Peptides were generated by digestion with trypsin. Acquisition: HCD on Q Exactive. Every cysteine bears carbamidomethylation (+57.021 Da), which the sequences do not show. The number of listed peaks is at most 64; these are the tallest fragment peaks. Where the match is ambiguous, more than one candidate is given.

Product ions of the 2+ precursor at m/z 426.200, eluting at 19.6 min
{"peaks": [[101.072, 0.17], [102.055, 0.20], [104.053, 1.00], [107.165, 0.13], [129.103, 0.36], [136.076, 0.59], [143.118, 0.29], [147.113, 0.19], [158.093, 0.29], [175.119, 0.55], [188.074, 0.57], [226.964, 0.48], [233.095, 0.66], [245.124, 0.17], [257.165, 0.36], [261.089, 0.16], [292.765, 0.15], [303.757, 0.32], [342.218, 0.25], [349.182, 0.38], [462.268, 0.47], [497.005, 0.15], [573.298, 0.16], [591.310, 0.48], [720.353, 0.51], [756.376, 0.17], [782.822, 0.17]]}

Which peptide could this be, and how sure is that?
  MEELSSR [0.99]

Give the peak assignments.
102.055: immonium E | 104.053: immonium M | 158.093: y1-NH3 | 175.119: y1 | 233.095: a2 | 245.124: y2-NH3 | 261.089: b2 | 349.182: y3 | 462.268: y4 | 573.298: y5-H2O | 591.310: y5 | 720.353: y6